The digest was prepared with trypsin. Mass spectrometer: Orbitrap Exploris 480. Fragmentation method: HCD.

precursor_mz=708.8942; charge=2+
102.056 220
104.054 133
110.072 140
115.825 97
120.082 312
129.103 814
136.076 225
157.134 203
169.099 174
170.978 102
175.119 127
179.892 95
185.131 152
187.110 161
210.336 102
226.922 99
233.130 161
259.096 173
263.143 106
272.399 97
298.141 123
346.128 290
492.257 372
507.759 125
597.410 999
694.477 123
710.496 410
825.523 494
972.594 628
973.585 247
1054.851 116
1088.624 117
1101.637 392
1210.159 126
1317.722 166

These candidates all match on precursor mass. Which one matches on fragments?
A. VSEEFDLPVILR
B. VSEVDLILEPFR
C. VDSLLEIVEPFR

Which one? A, VSEEFDLPVILR.

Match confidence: 0.99
Peak labels: 102.056 -> immonium E | 120.082 -> immonium F | 169.099 -> b2-H2O | 175.119 -> y1 | 187.110 -> b2 | 259.096 -> EE internal | 298.141 -> b3-H2O | 346.128 -> SEE internal | 597.410 -> y5 | 710.496 -> y6 | 825.523 -> y7 | 972.594 -> y8 | 1101.637 -> y9 | 1317.722 -> y11